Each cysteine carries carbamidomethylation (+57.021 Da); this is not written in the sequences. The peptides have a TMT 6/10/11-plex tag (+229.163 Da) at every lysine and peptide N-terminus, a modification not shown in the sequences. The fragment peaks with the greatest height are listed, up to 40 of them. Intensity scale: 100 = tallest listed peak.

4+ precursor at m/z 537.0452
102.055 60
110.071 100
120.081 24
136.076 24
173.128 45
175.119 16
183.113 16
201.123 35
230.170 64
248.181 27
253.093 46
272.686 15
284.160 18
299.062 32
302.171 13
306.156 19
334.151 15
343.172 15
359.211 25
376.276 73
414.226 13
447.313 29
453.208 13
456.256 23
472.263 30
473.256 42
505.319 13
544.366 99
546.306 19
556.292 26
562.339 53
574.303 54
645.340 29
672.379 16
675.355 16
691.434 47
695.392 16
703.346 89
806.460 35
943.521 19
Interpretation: ENTEVTVTVHDFPAK
Estimated probability: 0.99
PTMs: only the fixed ones
Formula: C90[13C]8H155N21[15N]2O30
Calculated monoisotopic mass: 2144.1519 Da
Explained intensity: 78%
Backbone bonds with an ion: 11 of 14
Assignments: immonium E = 102.055; immonium H = 110.071; immonium F = 120.081; internal VT-CO = 173.128; internal VT-H2O = 183.113; internal VT = 201.123; intact tag = 230.170; internal HD = 253.093; y(3) 2+ = 272.686; internal TVT-H2O = 284.160; internal TVT = 302.171; b(1) = 359.211; y(1) = 376.276; y(2) = 447.313; internal TVHD = 453.208; y(6) 2+ = 472.263; b(2) = 473.256; y(3) = 544.366; a(3) = 546.306; b(3)-H2O = 556.292; b(3) = 574.303; y(10) 2+ = 672.379; a(4) = 675.355; y(4) = 691.434; b(4) = 703.346; y(5) = 806.460; y(6) = 943.521

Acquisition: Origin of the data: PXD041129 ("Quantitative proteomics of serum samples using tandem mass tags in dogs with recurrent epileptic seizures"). Source species: Canis lupus. Serum proteomes of dogs were compared across four groups: healthy controls, idiopathic epilepsy with antiepileptic medication, idiopathic epilepsy without medication, and structural epilepsy. Samples were labeled with TMT six-plex and pooled with an internal standard. Serum proteins reduced, alkylated, acetone precipitated, trypsin digested, TMT six-plex labeled, combined with internal standard pool; nanoLC C18 120 min gradient, Q Exactive Plus DDA Top8. Conditions of this sample: material: serum. Proteolytic enzyme: trypsin.